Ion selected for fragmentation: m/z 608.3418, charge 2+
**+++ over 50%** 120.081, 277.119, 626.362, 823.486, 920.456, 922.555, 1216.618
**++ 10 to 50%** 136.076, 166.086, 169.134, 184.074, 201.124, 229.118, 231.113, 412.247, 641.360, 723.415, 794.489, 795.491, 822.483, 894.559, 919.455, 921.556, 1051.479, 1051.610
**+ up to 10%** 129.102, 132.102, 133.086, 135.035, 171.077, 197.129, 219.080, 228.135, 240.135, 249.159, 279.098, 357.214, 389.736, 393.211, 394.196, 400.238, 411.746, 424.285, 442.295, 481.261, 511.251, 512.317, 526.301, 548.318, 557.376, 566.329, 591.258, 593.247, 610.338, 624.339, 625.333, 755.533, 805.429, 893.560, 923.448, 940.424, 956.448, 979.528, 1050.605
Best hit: RELLNPVVEF
Chance of being right: 99%
Mods: none
Chemical formula: C56H90N14O16
Theoretical neutral mass: 1214.6659 Da
Share of listed intensity explained: 37%
Bonds covered: 6 of 9
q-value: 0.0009
Species: Homo sapiens
Residues whose order the peaks leave open: R1-L4
What each peak is: 120.081 [imm(F)], 166.086 [y1], 277.119 [y2-18], 394.196 [y3], 411.746 [b7^2+], 512.317 [b4], 626.362 [b5], 723.415 [b6], 794.489 [a7], 795.491 [a7 13C], 822.483 [b7], 893.560 [a8], 921.556 [b8], 1050.605 [b9]

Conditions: Source organism: Homo sapiens. Experimental condition: material: primary tumor tissue (large intestine); clinical group: colorectal adenocarcinoma; extract: HLA class I peptides (W6/32 immunoprecipitation). Protease treatment was omitted before the peptides were measured. Run on Orbitrap Ascend.